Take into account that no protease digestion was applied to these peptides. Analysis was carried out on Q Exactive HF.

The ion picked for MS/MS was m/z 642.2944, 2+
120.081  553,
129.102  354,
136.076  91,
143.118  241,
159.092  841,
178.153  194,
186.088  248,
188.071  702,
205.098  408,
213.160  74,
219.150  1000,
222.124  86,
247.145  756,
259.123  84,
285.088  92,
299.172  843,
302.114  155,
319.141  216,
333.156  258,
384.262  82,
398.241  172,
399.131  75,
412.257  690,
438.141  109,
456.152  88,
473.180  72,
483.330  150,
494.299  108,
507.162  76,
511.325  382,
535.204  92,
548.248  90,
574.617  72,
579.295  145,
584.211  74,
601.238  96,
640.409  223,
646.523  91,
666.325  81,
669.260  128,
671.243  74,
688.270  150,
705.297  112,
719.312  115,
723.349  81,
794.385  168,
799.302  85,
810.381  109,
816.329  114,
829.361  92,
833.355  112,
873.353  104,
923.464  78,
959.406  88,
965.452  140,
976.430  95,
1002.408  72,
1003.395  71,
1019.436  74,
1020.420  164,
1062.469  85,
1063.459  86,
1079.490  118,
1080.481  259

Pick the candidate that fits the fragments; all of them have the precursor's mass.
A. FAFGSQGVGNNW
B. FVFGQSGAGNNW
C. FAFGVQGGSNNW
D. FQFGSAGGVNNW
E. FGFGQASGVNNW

The answer is FVFGQSGAGNNW, option B.

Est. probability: 99%
Fragment assignments:
205.098: y1
319.141: y2
705.297: y7
833.355: y8
247.145: b2
579.295: b5
666.325: b6
723.349: b7
794.385: b8
965.452: b10
1079.490: b11
302.114: y2-NH3
473.180: y4-NH3
601.238: y6-NH3
688.270: y7-NH3
816.329: y8-NH3
873.353: y9-NH3
1019.436: y10-H2O
1020.420: y10-NH3
1062.469: b11-NH3
219.150: a2
186.088: int GQ
333.156: int FGQ
120.081: F immonium
159.092: W immonium